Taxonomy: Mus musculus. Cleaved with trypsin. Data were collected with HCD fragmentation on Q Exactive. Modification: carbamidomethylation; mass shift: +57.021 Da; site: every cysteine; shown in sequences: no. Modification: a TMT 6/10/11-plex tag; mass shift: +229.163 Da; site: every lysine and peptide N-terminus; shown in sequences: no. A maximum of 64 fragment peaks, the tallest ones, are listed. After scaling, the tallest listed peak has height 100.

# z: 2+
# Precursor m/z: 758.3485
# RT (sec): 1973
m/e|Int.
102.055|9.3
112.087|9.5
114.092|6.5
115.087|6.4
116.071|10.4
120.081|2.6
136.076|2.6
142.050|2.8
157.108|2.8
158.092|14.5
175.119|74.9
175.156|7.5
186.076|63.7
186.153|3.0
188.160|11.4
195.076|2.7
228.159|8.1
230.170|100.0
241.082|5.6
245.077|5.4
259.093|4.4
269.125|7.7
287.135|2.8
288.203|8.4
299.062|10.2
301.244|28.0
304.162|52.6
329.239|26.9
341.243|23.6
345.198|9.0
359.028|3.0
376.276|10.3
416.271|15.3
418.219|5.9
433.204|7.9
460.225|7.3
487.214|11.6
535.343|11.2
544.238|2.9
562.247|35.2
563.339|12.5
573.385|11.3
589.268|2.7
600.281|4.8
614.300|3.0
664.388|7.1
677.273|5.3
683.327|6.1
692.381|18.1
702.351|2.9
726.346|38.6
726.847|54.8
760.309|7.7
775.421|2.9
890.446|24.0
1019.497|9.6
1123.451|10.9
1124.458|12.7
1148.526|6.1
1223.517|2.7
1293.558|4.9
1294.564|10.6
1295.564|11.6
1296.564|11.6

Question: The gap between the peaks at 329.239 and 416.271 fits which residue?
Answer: Spacing 87.032 -> serine (S), residue mass 87.032.

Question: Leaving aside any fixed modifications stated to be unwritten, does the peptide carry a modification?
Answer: Modified: yes (oxidation on M5).

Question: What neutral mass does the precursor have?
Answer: M = (m/z − 1.00728) × 2 = 1514.682 Da.

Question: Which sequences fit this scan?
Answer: VSFEM[Oxidation]DEEER
Probability correct: 0.99

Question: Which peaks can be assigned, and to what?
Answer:
  102.055 immonium E
  112.087 immonium R-NH3
  120.081 immonium F
  157.108 y1-H2O
  158.092 y1-NH3
  175.119 y1
  230.170 cleaved tag
  287.135 y2-NH3
  301.244 a1
  304.162 y2
  329.239 b1
  416.271 b2
  433.204 y3
  535.343 a3
  544.238 y4-H2O
  562.247 y4
  563.339 b3
  664.388 a4
  677.273 y5
  692.381 b4
  726.346 parent-CH4SO²⁺
  726.847 parent-CH4SO²⁺ M+1
  760.309 y6-CH4SO
  775.421 b5-CH4SO
  890.446 b6-CH4SO
  1123.451 y9-CH4SO
  1124.458 y9-CH4SO M+1
  1148.526 b8-CH4SO

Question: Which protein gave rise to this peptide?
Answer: MICOS complex subunit Mic25 (Chchd6, Q91VN4), residues 12 to 21.

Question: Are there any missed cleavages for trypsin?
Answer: It has none.

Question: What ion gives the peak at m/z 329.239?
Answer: m/z 329.239 is identified as b1, representing the first residue (V), charge 1+.